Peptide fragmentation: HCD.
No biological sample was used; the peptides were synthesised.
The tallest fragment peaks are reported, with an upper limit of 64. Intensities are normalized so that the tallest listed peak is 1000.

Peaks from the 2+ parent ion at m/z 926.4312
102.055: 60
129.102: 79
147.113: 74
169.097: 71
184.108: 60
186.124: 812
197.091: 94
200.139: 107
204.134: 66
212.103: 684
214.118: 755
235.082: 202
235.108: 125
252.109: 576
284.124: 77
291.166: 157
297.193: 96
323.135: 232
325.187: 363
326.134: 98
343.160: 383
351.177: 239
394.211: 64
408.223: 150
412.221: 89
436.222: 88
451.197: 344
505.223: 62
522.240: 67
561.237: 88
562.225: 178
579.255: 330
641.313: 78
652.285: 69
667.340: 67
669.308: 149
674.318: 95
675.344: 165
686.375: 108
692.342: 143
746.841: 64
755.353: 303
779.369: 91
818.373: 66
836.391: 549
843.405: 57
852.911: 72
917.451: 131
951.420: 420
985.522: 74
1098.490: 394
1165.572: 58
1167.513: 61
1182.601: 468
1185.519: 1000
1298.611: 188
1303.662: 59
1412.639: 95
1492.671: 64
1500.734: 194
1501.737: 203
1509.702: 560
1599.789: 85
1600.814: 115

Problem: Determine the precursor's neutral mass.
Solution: Neutral mass: 1850.848 Da; formula: (m/z − 1.00728) × 2.

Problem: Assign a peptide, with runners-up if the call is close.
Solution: NVEPNISFDGSIQC[+57.0215]SGK (99%)

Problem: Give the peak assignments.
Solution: E immonium at 102.055; y(1)-H2O at 129.102; y(1) at 147.113; PN-CO internal at 184.108; a(2) at 186.124; b(2)-NH3 at 197.091; y(2) at 204.134; PN internal at 212.103; b(2) at 214.118; SF internal at 235.108; y(3) at 291.166; PNI internal at 325.187; b(3)-NH3 at 326.134; b(3) at 343.160; PNIS internal at 412.221; y(4) at 451.197; y(5)-NH3 at 562.225; y(5) at 579.255; b(6) at 667.340; PNISFD internal at 674.318; y(6) at 692.342; y(14)-NH3++ at 746.841; y(14)++ at 755.353; y(7) at 779.369; y(8) at 836.391; y(9) at 951.420; y(10) at 1098.490; y(11)-H2O at 1167.513; y(11) at 1185.519; y(12) at 1298.611; y(13) at 1412.639; y(14)-NH3 at 1492.671; y(14) at 1509.702

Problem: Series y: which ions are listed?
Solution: y1, y2, y3, y4, y5, y6, y7, y8, y9, y10, y11, y12, y13 and y14.

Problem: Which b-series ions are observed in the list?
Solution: b2, b3 and b6.